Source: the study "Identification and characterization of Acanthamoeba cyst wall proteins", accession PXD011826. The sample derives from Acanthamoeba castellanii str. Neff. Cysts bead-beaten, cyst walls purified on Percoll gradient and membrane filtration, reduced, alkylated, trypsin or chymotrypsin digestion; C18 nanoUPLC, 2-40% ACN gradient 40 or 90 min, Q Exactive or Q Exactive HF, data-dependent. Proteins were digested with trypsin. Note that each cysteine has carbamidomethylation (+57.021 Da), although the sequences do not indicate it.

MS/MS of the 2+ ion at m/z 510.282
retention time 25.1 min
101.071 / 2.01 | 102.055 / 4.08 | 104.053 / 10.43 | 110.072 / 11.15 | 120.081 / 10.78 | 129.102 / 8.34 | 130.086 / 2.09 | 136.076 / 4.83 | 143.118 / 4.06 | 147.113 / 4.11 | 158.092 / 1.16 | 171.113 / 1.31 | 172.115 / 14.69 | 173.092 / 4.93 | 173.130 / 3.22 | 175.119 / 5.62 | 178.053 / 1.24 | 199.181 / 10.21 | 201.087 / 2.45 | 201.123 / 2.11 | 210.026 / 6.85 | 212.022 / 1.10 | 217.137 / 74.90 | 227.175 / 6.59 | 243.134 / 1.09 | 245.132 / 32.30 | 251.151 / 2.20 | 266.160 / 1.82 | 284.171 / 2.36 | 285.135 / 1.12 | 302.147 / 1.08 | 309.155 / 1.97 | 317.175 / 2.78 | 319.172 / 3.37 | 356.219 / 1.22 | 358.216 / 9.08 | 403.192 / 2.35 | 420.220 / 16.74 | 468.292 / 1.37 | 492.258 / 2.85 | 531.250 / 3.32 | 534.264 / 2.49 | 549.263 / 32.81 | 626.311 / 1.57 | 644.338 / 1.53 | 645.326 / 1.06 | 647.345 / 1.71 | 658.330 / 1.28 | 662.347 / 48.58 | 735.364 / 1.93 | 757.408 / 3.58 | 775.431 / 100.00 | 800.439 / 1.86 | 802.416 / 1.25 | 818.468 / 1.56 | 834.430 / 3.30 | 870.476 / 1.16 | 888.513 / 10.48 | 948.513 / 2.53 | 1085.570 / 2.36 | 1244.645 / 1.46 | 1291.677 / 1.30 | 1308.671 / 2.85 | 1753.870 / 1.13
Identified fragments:
- y1 +R, 175.12
- y3 +GS, 319.17
- y4 +T, 420.22
- y5 +E, 549.26
- y6 +L, 662.35
- y7 +L, 775.43
- y8 +I, 888.51
- b2 +MI, 245.13
- b3 +L, 358.22
- y1-NH3, 158.09
- y3-NH3, 302.15
- y4-NH3, 403.19
- y5-H2O, 531.25
- y6-H2O, 644.34
- y6-NH3, 645.33
- a2, 217.14
- internal-IL-CO, 199.18
- internal-IL, 227.18
- internal-LE, 243.13
- internal-LLE, 356.22
- immonium E, 102.06
- immonium M, 104.05
Top hit: MILLETGSR, high
Modified residues: none | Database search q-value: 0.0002 | Taxon: Acanthamoeba castellanii | Observed mass: 1018.549 Da